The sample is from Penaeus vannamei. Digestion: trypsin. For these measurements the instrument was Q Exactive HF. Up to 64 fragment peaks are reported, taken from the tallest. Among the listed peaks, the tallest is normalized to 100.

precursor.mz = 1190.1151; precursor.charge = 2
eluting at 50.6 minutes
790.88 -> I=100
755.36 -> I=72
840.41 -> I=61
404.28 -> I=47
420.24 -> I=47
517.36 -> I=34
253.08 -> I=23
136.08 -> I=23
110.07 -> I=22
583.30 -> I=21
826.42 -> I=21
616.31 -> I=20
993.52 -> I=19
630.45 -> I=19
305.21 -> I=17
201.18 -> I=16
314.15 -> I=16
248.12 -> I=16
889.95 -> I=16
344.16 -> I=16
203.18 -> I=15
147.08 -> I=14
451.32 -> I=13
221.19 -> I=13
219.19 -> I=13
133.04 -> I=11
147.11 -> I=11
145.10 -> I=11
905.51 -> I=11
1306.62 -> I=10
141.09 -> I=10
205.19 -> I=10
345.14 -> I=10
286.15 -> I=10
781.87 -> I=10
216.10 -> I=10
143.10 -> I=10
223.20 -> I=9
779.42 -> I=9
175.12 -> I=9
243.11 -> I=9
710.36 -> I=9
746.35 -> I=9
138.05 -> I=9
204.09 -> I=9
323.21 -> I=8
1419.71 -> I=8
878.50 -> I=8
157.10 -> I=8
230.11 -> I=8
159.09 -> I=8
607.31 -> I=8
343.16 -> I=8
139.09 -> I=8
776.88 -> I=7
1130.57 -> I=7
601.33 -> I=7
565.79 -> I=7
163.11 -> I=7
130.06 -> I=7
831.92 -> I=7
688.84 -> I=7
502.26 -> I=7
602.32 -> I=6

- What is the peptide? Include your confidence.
  1. [iTRAQ8plex]-DYPVVDHTYDAVVVGAGGAGL (very strong)

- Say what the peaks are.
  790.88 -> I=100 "b11++"
755.36 -> I=72 "b10++"
840.41 -> I=61 "b12++"
404.28 -> I=47 "unknown"
420.24 -> I=47 "b1"
517.36 -> I=34 "unknown"
253.08 -> I=23 "unknown"
136.08 -> I=23 "imm(Y)"
110.07 -> I=22 "imm(H)"
583.30 -> I=21 "b2"
826.42 -> I=21 "unknown"
616.31 -> I=20 "unknown"
993.52 -> I=19 "b6"
630.45 -> I=19 "unknown"
305.21 -> I=17 "unknown"
201.18 -> I=16 "unknown"
314.15 -> I=16 "unknown"
248.12 -> I=16 "unknown"
889.95 -> I=16 "b13++"
344.16 -> I=16 "unknown"
203.18 -> I=15 "unknown"
147.08 -> I=14 "unknown"
451.32 -> I=13 "unknown"
221.19 -> I=13 "unknown"
219.19 -> I=13 "unknown"
133.04 -> I=11 "unknown"
147.11 -> I=11 "unknown"
145.10 -> I=11 "unknown"
905.51 -> I=11 "unknown"
1306.62 -> I=10 "unknown"
141.09 -> I=10 "unknown"
205.19 -> I=10 "unknown"
345.14 -> I=10 "unknown"
286.15 -> I=10 "unknown"
781.87 -> I=10 "b11-H2O++"
216.10 -> I=10 "unknown"
143.10 -> I=10 "unknown"
223.20 -> I=9 "unknown"
779.42 -> I=9 "b4"
175.12 -> I=9 "unknown"
243.11 -> I=9 "int(GAGG)"
710.36 -> I=9 "unknown"
746.35 -> I=9 "b10-H2O++"
138.05 -> I=9 "unknown"
204.09 -> I=9 "unknown"
323.21 -> I=8 "unknown"
1419.71 -> I=8 "unknown"
878.50 -> I=8 "b5"
157.10 -> I=8 "int(VG)"
230.11 -> I=8 "unknown"
159.09 -> I=8 "unknown"
607.31 -> I=8 "unknown"
343.16 -> I=8 "unknown"
139.09 -> I=8 "unknown"
776.88 -> I=7 "unknown"
1130.57 -> I=7 "b7"
601.33 -> I=7 "y8"
565.79 -> I=7 "unknown"
163.11 -> I=7 "unknown"
130.06 -> I=7 "unknown"
831.92 -> I=7 "unknown"
688.84 -> I=7 "unknown"
502.26 -> I=7 "y7"
602.32 -> I=6 "unknown"

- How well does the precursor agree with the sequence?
  The expected m/z is 1190.1103, making the error +4.0 ppm.